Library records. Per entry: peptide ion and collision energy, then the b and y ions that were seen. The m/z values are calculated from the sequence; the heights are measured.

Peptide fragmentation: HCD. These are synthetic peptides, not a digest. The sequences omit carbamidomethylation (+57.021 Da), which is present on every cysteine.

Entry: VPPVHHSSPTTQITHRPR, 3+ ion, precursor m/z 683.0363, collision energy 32
197.128 14 [b2]
272.172 4 [y2]
294.181 9 [b3]
334.187 4 [b6++]
393.250 3 [b4]
530.309 3 [b5]
565.332 1 [y4]
603.839 3 [y10++]
647.355 7 [y11++]
666.379 3 [y5]
667.367 1 [b6]
690.871 23 [y12++]
691.365 14 [b13++]
759.400 41 [y13++]
827.930 37 [y14++]
877.464 13 [y15++]
925.990 100 [y16++]
974.517 4 [y17++]
1206.670 3 [y10]
1380.734 3 [y12]

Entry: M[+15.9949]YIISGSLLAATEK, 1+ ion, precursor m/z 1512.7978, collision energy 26
311.106 14 [b2]
424.190 29 [b3]
448.240 19 [y4]
519.277 53 [y5]
537.274 13 [b4]
632.361 80 [y6]
745.445 33 [y7]
768.360 31 [b7]
832.477 20 [y8]
881.444 60 [b8]
889.499 39 [y9]
976.531 100 [y10]
994.528 76 [b9]
1065.565 98 [b10]
1089.615 39 [y11]
1136.602 74 [b11]
1202.699 18 [y12]
1237.650 18 [b12]
1366.692 25 [b13]

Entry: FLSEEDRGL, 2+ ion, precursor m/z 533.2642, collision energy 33
261.160 10 [b2]
345.224 6 [y3]
348.192 1 [b3]
460.251 7 [y4]
589.294 12 [y5]
718.337 10 [y6]
805.369 100 [y7]
918.453 11 [y8]

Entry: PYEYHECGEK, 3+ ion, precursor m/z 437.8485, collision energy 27
147.113 16 [y1]
247.107 1 [y4++]
261.123 10 [b2]
276.155 1 [y2]
333.177 7 [y3]
345.648 13 [b5++]
380.158 14 [y6++]
390.166 10 [b3]
410.169 5 [b6++]
461.690 28 [y7++]
490.184 5 [b7++]
493.208 16 [y4]
518.695 6 [b8++]
526.211 25 [y8++]
553.229 5 [b4]
583.216 12 [b9++]
607.743 100 [y9++]
622.250 23 [y5]
690.288 3 [b5]
759.309 13 [y6]
819.331 2 [b6]
922.372 15 [y7]
1036.383 1 [b8]
1051.415 3 [y8]

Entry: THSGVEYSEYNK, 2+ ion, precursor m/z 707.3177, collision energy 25
147.113 5 [y1]
239.114 100 [b2]
261.156 9 [y2]
326.146 18 [b3]
383.167 3 [b4]
424.219 9 [y3]
482.236 12 [b5]
553.262 2 [y4]
611.278 7 [b6]
640.294 7 [y5]
656.794 27 [y11++]
774.342 5 [b7]
803.357 7 [y6]
861.374 2 [b8]
932.400 10 [y7]
990.416 6 [b9]
1031.468 2 [y8]
1088.490 16 [y9]
1153.480 5 [b10]
1175.521 63 [y10]
1267.523 3 [b11]

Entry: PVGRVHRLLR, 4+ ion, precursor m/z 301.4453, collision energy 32
175.119 22 [y1]
279.198 2 [y4++]
288.203 8 [y2]
317.210 1 [y7+++]
336.218 29 [y8+++]
347.727 6 [y5++]
369.240 100 [y9+++]
397.261 12 [y6++]
401.287 13 [y3]
410.251 1 [b4]
475.312 8 [y7++]

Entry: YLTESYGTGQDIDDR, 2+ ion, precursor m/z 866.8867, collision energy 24
175.119 11 [y1]
277.155 41 [b2]
290.146 19 [y2]
378.202 19 [b3]
405.173 18 [y3]
507.245 9 [b4]
518.257 7 [y4]
594.277 8 [b5]
613.768 6 [y11++]
633.284 14 [y5]
728.813 31 [y13++]
757.340 5 [b6]
761.342 8 [y6]
818.364 42 [y7]
915.409 4 [b8]
919.412 23 [y8]
976.433 100 [y9]
1139.496 52 [y10]
1226.528 50 [y11]
1328.600 5 [b12]
1355.571 24 [y12]
1456.619 32 [y13]

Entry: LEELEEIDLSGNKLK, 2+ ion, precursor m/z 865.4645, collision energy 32
147.113 8 [y1]
243.134 100 [b2]
260.197 8 [y2]
372.177 99 [b3]
388.292 6 [y3]
485.261 18 [b4]
502.335 5 [y4]
559.356 20 [y5]
614.303 15 [b5]
623.338 6 [y11++]
646.388 36 [y6]
679.880 10 [y12++]
743.346 14 [b6]
744.401 15 [y13++]
759.472 41 [y7]
808.923 10 [y14++]
874.499 71 [y8]
987.583 50 [y9]
1116.626 52 [y10]
1245.668 59 [y11]
1358.753 24 [y12]
1487.795 17 [y13]